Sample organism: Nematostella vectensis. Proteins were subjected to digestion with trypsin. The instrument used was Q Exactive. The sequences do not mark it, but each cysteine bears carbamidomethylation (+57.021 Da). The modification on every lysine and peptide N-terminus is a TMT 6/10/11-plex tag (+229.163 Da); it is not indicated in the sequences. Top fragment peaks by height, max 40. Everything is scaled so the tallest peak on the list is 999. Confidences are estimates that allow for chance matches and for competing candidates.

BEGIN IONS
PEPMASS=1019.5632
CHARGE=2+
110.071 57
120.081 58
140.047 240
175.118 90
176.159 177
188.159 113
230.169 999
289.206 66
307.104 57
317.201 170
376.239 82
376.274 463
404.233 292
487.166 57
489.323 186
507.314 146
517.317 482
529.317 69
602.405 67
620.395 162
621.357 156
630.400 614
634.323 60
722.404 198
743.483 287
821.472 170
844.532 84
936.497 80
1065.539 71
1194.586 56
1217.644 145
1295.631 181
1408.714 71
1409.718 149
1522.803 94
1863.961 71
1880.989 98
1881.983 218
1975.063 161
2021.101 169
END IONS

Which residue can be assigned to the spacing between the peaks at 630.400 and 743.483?
The spacing comes out at 113.083. That corresponds to leucine or isoleucine (L/I), residue mass 113.084.

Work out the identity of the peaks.
- 376.274: y1
- 507.314: y2
- 621.357: y3
- 722.404: y4
- 821.472: y5
- 936.497: y6
- 1065.539: y7
- 1194.586: y8
- 1295.631: y9
- 1408.714: y10
- 317.201: b1
- 404.233: b2
- 517.317: b3
- 630.400: b4
- 743.483: b5
- 844.532: b6
- 1217.644: b9
- 289.206: a1
- 376.239: a2
- 489.323: a3
- 602.405: a4
- 230.169: intact tag

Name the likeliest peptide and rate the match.
SSLLITEEDVTNMK (confident, 99%)

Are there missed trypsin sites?
No.

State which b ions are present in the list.
b1, b2, b3, b4, b5, b6 and b9.

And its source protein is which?
Spectrin beta chain (NEMVEDRAFT_v1g165235, A7S1C0), residues 951 to 964.